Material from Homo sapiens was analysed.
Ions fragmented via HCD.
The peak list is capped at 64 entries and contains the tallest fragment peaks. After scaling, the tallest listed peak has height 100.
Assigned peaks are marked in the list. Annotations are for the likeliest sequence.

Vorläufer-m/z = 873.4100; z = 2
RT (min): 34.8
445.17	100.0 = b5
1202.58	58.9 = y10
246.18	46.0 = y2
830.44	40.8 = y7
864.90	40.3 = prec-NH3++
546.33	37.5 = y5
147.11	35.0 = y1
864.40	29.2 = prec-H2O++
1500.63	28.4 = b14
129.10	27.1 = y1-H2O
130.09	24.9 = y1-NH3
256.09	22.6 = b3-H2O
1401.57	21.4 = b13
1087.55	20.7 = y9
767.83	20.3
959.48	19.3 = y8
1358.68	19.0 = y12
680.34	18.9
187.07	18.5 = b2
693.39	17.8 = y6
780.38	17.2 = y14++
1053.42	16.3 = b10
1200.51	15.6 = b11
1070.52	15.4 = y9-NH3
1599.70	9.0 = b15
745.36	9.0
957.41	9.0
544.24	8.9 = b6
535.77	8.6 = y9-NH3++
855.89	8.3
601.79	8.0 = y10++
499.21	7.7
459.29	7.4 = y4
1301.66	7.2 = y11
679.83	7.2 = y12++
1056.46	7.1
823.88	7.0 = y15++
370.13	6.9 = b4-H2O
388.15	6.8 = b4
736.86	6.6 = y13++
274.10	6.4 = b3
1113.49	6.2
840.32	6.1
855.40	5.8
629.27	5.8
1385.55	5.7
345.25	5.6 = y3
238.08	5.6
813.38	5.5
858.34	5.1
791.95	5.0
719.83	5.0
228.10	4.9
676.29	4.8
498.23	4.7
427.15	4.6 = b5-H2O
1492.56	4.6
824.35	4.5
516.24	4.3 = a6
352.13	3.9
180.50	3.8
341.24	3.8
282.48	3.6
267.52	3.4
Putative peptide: (ac)-GSSNGVDQEHFSNVVK
Chance of being right: 99%
Precursor error: +2.2 ppm; Bonds covered: 15 of 15; Observed mass: 1744.805 Da